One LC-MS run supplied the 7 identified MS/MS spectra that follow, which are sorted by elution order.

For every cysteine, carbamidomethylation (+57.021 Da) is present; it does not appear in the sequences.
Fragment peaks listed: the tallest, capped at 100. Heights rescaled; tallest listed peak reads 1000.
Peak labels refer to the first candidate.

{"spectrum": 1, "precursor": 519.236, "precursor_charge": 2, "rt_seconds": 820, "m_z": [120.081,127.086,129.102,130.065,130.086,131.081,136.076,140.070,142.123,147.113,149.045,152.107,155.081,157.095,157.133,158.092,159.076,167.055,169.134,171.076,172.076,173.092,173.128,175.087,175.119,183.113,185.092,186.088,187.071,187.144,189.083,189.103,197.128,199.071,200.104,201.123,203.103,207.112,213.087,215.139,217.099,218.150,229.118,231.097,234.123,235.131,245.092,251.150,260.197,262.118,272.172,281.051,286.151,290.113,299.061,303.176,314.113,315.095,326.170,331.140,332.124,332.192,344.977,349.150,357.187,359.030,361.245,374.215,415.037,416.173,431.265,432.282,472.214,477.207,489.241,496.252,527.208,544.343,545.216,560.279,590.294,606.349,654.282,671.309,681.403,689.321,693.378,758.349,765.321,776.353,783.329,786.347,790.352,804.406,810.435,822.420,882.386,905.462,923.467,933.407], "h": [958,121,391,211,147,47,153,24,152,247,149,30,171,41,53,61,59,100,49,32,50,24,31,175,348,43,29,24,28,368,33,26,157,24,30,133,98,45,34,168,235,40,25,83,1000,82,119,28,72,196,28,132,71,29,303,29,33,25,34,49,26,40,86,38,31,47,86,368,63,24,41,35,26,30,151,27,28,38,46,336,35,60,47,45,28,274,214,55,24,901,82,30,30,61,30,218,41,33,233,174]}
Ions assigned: 175.119 y(1), 303.176 y(2), 374.215 y(3), 489.241 y(4), 560.279 y(5), 689.321 y(6), 776.353 y(7), 262.118 b(2), 349.150 b(3), 158.092 y(1)-NH3, 286.151 y(2)-NH3, 357.187 y(3)-NH3, 472.214 y(4)-NH3, 671.309 y(6)-H2O, 758.349 y(7)-H2O, 245.092 b(2)-NH3, 331.140 b(3)-H2O, 332.124 b(3)-NH3, 234.123 a(2), 159.076 internal AD-CO, 187.071 internal AD, 200.104 internal AQ, 120.081 immonium F
Peptide call: NFSEADAQR 99%
Bond coverage: 7 of 8 | Precursor neutral mass: 1036.457 Da

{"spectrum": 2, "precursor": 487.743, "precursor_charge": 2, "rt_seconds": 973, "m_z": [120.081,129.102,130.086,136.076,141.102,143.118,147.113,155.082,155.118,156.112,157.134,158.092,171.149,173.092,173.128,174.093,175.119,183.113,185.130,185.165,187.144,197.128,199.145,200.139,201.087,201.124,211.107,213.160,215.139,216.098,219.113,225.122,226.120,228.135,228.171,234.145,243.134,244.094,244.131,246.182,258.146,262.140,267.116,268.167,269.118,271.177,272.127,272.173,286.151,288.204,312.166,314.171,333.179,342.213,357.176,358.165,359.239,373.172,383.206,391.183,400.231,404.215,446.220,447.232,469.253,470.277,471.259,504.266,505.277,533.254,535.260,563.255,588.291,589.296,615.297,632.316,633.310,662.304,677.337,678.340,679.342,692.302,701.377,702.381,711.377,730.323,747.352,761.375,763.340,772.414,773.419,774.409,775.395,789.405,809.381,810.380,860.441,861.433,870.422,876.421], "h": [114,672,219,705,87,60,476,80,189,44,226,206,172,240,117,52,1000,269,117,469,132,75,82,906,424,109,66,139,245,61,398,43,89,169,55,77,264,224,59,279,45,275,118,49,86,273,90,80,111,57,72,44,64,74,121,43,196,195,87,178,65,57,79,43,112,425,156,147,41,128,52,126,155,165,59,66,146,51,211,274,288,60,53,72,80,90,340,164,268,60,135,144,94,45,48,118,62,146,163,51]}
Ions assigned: 147.113 y(1), 262.140 y(2), 391.183 y(3), 504.266 y(4), 633.310 y(5), 747.352 y(6), 860.441 y(7), 228.135 b(2), 129.102 y(1)-H2O, 130.086 y(1)-NH3, 244.131 y(2)-H2O, 373.172 y(3)-H2O, 615.297 y(5)-H2O, 730.323 y(6)-NH3, 211.107 b(2)-NH3, 200.139 a(2), 357.176 internal LNE
Peptide call: NLNEIEDK 99%
Bond coverage: 7 of 7 | Precursor neutral mass: 973.471 Da

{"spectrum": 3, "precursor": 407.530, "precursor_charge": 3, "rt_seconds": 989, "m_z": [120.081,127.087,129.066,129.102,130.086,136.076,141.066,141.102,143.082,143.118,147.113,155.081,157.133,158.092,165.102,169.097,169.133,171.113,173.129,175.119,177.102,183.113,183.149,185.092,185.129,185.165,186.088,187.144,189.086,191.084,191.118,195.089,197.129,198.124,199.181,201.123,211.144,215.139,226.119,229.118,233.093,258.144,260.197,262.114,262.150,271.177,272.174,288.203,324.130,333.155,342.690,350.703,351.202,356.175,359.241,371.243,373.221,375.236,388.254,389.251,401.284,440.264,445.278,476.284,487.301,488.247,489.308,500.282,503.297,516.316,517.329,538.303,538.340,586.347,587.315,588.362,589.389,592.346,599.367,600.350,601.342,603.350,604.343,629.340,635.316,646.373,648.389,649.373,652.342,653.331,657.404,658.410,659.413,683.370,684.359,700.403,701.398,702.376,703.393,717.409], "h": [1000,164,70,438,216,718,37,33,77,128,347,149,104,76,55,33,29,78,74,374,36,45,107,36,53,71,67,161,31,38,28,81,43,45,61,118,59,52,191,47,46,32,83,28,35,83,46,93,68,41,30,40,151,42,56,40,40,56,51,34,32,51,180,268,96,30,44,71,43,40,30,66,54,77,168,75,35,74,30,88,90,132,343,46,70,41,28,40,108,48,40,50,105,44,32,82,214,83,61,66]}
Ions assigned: 147.113 y(1), 260.197 y(2), 388.254 y(4), 445.278 y(5), 592.346 y(6), 649.373 y(7), 195.089 b(2), 324.130 b(3), 129.102 y(1)-H2O, 130.086 y(1)-NH3, 186.088 internal GGA, 333.155 internal FGGA, 120.081 immonium F
Peptide call: GHEM(ox)TGFGGAIK 99%
Bond coverage: 8 of 11 | Precursor neutral mass: 1219.568 Da
Likely also present: GPAVQALR (2+), giving 155.081 b(2), 175.119 y(1), 226.119 b(3), 288.203 y(2), 359.241 y(3), 487.301 y(4), 657.404 y(6)

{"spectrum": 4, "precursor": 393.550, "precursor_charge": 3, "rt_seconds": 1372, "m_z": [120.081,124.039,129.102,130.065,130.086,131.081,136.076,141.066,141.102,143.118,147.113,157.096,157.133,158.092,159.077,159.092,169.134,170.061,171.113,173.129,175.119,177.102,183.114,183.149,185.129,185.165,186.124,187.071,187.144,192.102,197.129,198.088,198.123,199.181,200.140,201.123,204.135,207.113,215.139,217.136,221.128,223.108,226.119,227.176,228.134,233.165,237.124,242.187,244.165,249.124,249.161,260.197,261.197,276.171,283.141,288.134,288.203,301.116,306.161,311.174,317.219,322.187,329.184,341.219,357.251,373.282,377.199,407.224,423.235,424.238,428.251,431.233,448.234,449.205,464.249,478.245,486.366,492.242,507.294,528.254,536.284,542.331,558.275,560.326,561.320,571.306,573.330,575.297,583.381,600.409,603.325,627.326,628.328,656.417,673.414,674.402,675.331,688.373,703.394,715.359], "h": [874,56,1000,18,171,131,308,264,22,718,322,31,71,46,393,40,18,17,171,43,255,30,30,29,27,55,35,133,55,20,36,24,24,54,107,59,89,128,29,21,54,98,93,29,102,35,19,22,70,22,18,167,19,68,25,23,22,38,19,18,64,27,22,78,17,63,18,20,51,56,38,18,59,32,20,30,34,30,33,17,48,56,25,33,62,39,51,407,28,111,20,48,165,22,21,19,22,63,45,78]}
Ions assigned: 175.119 y(1), 306.161 y(2), 377.199 y(3), 478.245 y(4), 575.297 y(5), 703.394 y(6), 561.320 y(10)^2, 171.113 b(2), 329.184 b(4), 158.092 y(1)-NH3, 558.275 y(5)-NH3, 311.174 b(4)-H2O, 143.118 a(2), 120.081 immonium F
Peptide call: GLASFKPTAMR 99%
Bond coverage: 9 of 10 | Precursor neutral mass: 1177.628 Da

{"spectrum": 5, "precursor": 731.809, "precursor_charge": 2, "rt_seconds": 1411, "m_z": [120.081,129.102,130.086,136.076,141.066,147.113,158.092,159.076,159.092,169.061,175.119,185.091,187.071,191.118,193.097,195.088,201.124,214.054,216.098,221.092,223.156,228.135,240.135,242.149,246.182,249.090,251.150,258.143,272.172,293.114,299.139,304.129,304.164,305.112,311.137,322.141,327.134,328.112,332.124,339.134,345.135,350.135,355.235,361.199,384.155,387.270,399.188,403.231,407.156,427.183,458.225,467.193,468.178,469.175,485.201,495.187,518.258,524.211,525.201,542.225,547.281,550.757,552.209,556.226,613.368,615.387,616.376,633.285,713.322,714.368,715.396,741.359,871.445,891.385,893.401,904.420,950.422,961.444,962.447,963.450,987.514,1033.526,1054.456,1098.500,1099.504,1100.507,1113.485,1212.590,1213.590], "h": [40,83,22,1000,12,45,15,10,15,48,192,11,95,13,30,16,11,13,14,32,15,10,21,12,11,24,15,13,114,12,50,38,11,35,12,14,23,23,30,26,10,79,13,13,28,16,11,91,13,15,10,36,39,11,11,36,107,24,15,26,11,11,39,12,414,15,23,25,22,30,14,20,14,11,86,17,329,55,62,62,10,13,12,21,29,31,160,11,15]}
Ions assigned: 175.119 y(1), 304.164 y(2), 403.231 y(3), 518.258 y(4), 633.285 y(5), 893.401 y(7), 950.422 y(8), 1113.485 y(9), 187.071 b(2), 350.135 b(3), 158.092 y(1)-NH3, 169.061 b(2)-H2O, 332.124 b(3)-H2O, 495.187 b(4)-H2O, 552.209 b(5)-H2O, 159.076 a(2), 322.141 a(3), 193.097 internal GY-CO, 221.092 internal GY, 299.139 internal YY-CO, 327.134 internal YY, 328.112 internal PDD, 384.155 internal GYY, 427.183 internal PDDV, 556.226 internal PDDVE, 136.076 immonium Y
Peptide call: EGYYGYPDDVER 99%
Bond coverage: 9 of 11 | Precursor neutral mass: 1461.603 Da

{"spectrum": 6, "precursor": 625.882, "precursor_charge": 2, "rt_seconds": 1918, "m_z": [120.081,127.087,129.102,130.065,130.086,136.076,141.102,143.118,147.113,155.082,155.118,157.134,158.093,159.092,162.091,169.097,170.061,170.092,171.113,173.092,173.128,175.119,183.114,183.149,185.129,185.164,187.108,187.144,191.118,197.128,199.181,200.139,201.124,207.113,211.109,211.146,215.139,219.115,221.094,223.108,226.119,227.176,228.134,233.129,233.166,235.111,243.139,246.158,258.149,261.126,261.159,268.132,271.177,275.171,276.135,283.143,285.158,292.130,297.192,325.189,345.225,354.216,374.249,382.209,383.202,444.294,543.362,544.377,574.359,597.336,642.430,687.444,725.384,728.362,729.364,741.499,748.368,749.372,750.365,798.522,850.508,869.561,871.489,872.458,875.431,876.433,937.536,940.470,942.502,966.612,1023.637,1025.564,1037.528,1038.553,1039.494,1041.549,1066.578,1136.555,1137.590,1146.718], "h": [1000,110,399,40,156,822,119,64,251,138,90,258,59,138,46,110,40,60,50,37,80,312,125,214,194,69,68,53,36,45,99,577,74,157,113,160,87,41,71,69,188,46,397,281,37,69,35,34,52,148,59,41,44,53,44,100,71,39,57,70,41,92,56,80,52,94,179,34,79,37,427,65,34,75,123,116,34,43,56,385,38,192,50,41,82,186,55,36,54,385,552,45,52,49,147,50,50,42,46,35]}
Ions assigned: 175.119 y(1), 246.158 y(2), 345.225 y(3), 444.294 y(4), 543.362 y(5), 642.430 y(6), 741.499 y(7), 798.522 y(8), 869.561 y(9), 966.612 y(10), 1023.637 y(11), 228.134 b(2), 285.158 b(3), 382.209 b(4), 158.093 y(1)-NH3, 211.109 b(2)-NH3, 268.132 b(3)-NH3, 200.139 a(2), 354.216 a(4), 226.119 internal GPA, 283.143 internal GPAG, 325.189 internal PAGV
Peptide call: NLGPAGVVVVVAR 99%
Bond coverage: 11 of 12 | Precursor neutral mass: 1249.749 Da

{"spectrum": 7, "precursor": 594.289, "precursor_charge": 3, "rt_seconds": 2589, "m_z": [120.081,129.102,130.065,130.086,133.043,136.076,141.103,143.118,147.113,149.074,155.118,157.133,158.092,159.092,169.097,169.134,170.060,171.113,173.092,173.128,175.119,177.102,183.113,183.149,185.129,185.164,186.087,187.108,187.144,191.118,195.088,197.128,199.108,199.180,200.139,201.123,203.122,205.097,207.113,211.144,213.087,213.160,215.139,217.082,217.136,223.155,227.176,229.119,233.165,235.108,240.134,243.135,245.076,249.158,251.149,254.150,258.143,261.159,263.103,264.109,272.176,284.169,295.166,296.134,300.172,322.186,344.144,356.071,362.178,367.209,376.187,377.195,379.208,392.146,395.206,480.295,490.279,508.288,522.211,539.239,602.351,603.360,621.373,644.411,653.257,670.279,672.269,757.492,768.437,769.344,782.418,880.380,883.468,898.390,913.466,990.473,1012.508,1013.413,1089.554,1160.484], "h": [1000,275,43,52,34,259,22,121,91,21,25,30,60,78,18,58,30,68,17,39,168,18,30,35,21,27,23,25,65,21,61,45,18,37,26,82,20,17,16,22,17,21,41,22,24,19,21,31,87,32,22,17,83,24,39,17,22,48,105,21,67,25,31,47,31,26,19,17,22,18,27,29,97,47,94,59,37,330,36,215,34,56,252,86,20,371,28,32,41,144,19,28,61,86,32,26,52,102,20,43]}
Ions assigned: 175.119 y(1), 322.186 y(2), 379.208 y(3), 539.239 y(4), 670.279 y(5), 769.344 y(6), 898.390 y(7), 1013.413 y(8), 1160.484 y(9), 195.088 b(2), 296.134 b(3), 395.206 b(4), 508.288 b(5), 621.373 b(6), 768.437 b(7), 883.468 b(8), 1012.508 b(9), 158.092 y(1)-NH3, 362.178 y(3)-NH3, 522.211 y(4)-NH3, 653.257 y(5)-NH3, 880.380 y(7)-H2O, 377.195 b(4)-H2O, 490.279 b(5)-H2O, 603.360 b(6)-H2O, 367.209 a(4), 480.295 a(5), 173.128 internal TV-CO, 177.102 internal GF-CO, 183.113 internal TV-H2O, 185.164 internal VL-CO, 199.180 internal LI-CO, 201.123 internal TV, 205.097 internal GF, 213.160 internal VL, 217.082 internal DE-CO, 227.176 internal LI, 229.119 internal EV, 233.165 internal IF-CO, 235.108 internal FD-CO, 240.134 internal GTV-H2O, 245.076 internal DE, 258.143 internal GTV, 261.159 internal IF, 263.103 internal FD, 344.144 internal DEV, 376.187 internal IFD, 392.146 internal FDE, 120.081 immonium F, 133.043 immonium C(cam)
Peptide call: HGTVLIFDEVMCGFR 99%
Bond coverage: 13 of 14 | Precursor neutral mass: 1779.845 Da

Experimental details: Peptides were produced with trypsin as the protease. Measured on Q Exactive HF (HCD).